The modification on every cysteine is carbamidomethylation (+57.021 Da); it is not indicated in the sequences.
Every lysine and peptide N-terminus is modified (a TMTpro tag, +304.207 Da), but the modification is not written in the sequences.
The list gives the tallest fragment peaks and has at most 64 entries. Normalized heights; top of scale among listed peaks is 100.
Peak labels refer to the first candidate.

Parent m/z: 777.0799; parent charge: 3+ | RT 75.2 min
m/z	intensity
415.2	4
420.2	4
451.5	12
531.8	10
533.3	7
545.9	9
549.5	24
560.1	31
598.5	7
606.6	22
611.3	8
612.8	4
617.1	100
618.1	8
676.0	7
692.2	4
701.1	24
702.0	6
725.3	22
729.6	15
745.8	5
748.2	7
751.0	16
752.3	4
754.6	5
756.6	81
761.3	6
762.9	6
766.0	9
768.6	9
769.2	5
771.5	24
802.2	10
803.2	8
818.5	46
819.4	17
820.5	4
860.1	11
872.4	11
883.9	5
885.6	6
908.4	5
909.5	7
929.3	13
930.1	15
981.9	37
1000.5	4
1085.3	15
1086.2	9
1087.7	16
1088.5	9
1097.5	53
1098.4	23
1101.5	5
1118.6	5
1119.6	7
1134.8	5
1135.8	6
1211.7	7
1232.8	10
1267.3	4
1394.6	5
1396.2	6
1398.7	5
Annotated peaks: {"451.5": "y1", "611.3": "y2", "725.3": "y3", "872.4": "y4", "929.3": "y5", "1000.5": "y6", "1097.5": "y7", "549.5": "y7(2+)", "1211.7": "y8", "606.6": "y8(2+)", "756.6": "y10(2+)", "818.5": "b5", "1118.6": "b7", "560.1": "b7(2+)", "1232.8": "b8", "617.1": "b8(2+)", "701.1": "b10(2+)", "729.6": "b11(2+)", "860.1": "b13(2+)", "771.5": "precursor-H2O(3+)", "819.4": "b5 iso1", "1098.4": "y7 iso1"}
Proposed peptide: LTALDYHNPAGFNCK
Assignment confidence: firm, 99%
Modified residues: only the fixed ones | Chemical formula: C92[13C]14H163N23[15N]4O29S | Calculated mass: 2328.2182 Da | Mass error: -0.1 ppm | Share of listed intensity explained: 63% | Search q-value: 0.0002 | Order taken from the database: L1-D5, Y6-H7

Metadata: Organism of origin: Homo sapiens. Recorded for this sample: material: cultured cells; health: pancreatic ductal adenocarcinoma (KRAS mutant); extract: total peptides (global proteome); multiplexed conditions: SCH772984 1 uM vs vehicle (DMSO), 1 h and 24 h; fraction: 16. Digest: trypsin. For these measurements the instrument was Orbitrap Fusion Lumos and fragmentation was done by CID. MS2 resolution: low (0.5 m/z tolerance).